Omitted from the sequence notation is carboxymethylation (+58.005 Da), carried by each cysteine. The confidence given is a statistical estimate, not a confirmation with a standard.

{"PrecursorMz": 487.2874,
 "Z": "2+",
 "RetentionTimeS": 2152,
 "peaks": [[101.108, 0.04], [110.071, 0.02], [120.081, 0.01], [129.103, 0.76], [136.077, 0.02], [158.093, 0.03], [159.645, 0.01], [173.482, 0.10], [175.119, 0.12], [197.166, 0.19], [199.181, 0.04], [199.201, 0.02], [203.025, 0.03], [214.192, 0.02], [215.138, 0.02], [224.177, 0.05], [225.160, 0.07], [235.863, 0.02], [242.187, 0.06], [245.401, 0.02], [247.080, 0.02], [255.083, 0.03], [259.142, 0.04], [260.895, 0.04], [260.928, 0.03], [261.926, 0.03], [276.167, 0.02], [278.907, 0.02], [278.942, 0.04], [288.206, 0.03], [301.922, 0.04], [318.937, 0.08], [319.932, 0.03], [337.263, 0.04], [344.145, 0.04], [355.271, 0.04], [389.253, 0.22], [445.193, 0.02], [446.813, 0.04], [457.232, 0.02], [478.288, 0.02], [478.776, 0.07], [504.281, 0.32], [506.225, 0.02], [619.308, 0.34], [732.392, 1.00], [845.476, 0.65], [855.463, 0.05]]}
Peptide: KLIDDLTR, 99%
Modified residues: none; Chemical formula: C42H76N12O14; Calculated mass: 972.5604 Da; Precursor error: -0.2 ppm; Bonds covered: 7 of 7; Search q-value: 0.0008; Measured neutral mass: 972.560 Da
Assignments: 101.108 -> a1; 158.093 -> y1-NH3; 175.119 -> y1; 214.192 -> a2; 215.138 -> int LT; 224.177 -> b2-H2O; 225.160 -> b2-NH3; 242.187 -> b2; 259.142 -> y2-NH3; 276.167 -> y2; 337.263 -> b3-H2O; 344.145 -> int IDD; 355.271 -> b3; 389.253 -> y3; 445.193 -> int DDLT; 457.232 -> int LIDD; 478.288 -> parent-H2O^2+; 478.776 -> parent-NH3^2+; 504.281 -> y4; 619.308 -> y5; 732.392 -> y6; 845.476 -> y7

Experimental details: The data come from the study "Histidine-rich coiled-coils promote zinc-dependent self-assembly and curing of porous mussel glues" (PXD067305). The sample analysed here came from Mytilus edulis. enzyme=trypsin. Measurements were performed with Orbitrap Fusion as the instrument.